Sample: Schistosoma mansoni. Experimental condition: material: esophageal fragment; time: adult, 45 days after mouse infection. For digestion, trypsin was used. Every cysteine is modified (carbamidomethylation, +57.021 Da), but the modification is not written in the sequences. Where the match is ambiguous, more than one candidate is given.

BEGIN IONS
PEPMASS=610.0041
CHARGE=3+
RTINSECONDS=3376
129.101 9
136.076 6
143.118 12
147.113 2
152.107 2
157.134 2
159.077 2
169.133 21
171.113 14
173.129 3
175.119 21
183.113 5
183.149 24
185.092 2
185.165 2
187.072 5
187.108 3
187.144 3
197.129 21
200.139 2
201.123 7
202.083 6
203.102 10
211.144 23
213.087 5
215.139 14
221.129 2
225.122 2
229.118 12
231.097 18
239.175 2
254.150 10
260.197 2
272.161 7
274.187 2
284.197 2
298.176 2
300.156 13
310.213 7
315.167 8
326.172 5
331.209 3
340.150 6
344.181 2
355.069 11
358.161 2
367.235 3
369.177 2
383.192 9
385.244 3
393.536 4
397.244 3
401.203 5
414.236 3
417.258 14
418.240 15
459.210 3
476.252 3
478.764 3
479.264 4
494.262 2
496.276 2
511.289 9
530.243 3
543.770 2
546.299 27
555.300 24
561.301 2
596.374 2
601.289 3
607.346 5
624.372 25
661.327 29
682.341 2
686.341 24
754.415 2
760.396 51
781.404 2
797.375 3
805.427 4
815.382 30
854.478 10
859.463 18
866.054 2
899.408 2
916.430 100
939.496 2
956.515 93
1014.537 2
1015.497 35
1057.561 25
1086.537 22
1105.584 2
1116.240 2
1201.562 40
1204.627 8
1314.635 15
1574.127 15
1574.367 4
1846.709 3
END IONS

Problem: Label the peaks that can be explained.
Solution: [(175.12, "y1+ +R"), (417.26, "y4+ +GGK"), (546.30, "y5+ +E"), (661.33, "y6+ +D"), (760.40, "y7+ +V"), (859.46, "y8+ +V"), (956.52, "y9+ +P"), (478.76, "y9++"), (1057.56, "y10+ +T"), (1204.63, "y11+ +F"), (211.14, "b2+ +PL"), (310.21, "b3+ +V"), (397.24, "b4+ +S"), (511.29, "b5+ +N"), (624.37, "b6+ +L"), (939.50, "y9-NH3+"), (494.26, "b5-NH3+"), (607.35, "b6-NH3+"), (754.42, "b7-NH3+"), (854.48, "b8-H2O+"), (183.15, "a2+"), (596.37, "a6+"), (298.18, "TPV internal"), (315.17, "SNL internal"), (414.24, "LVSN internal"), (476.25, "NLFT internal")]

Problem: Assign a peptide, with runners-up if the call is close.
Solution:
#1 PLVSNLFTPVVDEGGKR (99%)

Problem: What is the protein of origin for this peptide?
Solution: Paramyosin (A0A3Q0KIL4), residues 609 to 625.

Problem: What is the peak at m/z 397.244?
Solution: m/z 397.244: b4+, the first 4 residues (PLVS), charge 1+.

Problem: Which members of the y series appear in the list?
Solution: y1, y4, y5, y6, y7, y8, y9, y10 and y11.